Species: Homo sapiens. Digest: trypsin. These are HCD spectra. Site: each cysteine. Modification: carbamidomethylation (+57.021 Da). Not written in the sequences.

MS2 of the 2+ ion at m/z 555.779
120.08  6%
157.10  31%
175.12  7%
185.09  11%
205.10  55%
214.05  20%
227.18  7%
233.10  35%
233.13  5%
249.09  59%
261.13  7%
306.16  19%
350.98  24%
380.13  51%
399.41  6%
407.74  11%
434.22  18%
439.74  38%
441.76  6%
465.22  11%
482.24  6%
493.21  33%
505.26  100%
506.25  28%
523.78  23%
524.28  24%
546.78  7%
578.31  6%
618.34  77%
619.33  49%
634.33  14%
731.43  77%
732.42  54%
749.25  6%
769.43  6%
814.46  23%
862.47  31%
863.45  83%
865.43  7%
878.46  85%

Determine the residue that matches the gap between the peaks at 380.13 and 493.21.
The gap comes to 113.08. The residue that fits is leucine or isoleucine (L/I), residue mass 113.08.

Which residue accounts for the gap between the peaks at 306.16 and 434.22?
The residue mass of glutamine (Q) is 128.06, which matches the gap of 128.06.

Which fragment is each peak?
175.12: y1
306.16: y2
434.22: y3
505.26: y4
618.34: y5
731.43: y6
878.46: y7
439.74: y7++
233.10: b2
380.13: b3
493.21: b4
814.46: y7-CH4SO
407.74: y7-CH4SO++
205.10: a2
465.22: a4
523.78: prec-CH4SO++
546.78: prec-H2O++
227.18: int. LL
233.13: int. M(ox)L-CO
261.13: int. M(ox)L

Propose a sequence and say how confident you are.
TMM(ox)LLAQMR
Est. probability: 95%
Close rivals: nothing close